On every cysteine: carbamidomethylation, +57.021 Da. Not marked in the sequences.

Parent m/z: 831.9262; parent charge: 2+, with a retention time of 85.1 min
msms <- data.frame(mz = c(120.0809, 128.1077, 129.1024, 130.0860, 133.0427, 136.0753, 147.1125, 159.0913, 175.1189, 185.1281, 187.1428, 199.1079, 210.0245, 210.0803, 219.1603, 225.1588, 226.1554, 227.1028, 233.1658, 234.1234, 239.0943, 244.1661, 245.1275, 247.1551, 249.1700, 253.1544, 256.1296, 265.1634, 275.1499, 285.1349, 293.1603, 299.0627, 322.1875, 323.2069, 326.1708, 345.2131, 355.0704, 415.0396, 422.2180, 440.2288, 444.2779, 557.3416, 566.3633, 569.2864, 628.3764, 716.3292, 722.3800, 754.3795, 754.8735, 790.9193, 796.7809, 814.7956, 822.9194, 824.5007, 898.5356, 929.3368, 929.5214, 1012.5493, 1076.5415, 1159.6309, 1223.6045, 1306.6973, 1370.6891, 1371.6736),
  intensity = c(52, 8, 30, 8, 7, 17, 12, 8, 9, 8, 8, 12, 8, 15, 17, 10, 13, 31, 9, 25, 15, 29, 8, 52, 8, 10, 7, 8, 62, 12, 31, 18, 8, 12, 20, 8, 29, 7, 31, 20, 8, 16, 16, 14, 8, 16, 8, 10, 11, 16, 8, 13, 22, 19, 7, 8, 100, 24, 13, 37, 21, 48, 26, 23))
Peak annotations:
y1 175.1189
y5 557.3416
y6 628.3764
y9 929.5214
y12 1370.6891
y13^2 754.3795
b2 293.1603
b3 440.2288
y10-64 1012.5493
y11-64 1159.6309
y12-64 1306.6973
y13-64^2 722.3800
b2-18 275.1499
b3-18 422.2180
b4-18 569.2864
a1 128.1077
a2 265.1634
prec-18^2 822.9194
immonium F 120.0809
Ranked matches:
- (ac)-LHFFM(ox)PGFAPLTAR | 0.80

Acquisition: The specimen is from Mus musculus. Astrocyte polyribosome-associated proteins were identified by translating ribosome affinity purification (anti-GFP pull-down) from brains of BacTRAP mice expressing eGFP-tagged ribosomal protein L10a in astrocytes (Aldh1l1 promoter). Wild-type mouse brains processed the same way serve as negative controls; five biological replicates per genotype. For digestion, trypsin was used. Spectra were acquired by HCD fragmentation; the instrument was Q Exactive HF.